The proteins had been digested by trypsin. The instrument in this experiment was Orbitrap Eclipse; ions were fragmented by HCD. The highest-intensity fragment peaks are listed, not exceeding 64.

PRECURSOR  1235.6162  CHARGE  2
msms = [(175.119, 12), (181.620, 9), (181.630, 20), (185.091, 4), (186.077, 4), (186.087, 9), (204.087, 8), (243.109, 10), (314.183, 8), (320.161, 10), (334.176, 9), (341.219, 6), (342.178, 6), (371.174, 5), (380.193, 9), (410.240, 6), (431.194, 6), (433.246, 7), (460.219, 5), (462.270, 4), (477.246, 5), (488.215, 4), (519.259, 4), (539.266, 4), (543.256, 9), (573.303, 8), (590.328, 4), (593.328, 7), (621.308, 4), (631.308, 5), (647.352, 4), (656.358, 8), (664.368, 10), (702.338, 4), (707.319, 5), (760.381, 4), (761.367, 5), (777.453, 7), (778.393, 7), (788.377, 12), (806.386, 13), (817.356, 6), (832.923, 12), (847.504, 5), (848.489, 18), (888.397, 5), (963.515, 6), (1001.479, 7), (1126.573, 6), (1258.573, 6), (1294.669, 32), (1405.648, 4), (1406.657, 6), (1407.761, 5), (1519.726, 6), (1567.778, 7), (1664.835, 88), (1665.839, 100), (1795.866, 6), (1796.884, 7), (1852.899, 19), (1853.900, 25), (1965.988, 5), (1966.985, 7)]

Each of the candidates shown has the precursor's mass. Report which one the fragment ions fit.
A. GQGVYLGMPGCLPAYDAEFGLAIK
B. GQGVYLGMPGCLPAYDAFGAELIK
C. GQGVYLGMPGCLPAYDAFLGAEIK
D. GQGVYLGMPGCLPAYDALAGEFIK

D (GQGVYLGMPGCLPAYDALAGEFIK).

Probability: 99%
Annotation: 1665.839 y16 13C, 1664.835 y16, 1294.669 y12, 1853.900 y18 13C, 1852.899 y18, 848.489 y8, 806.386 b8, 788.377 b8-H2O, 832.923 y16++, 243.109 b3, 320.161 GVY internal, 664.368 y6, 186.087 b2, 334.176 YLG internal, 314.183 a4, 1567.778 y15, 593.328 y5, 777.453 y7, 1966.985 y19 13C, 433.246 GVYL internal, 1796.884 y17 13C, 778.393 a8, 342.178 b4, 963.515 y9, 1126.573 y10, 1795.866 y17, 1965.988 y19, 1407.761 y13, 631.308 PAYDAL internal, 371.174 PGCL internal, 539.266 PGCLPA internal, 488.215 b5-NH3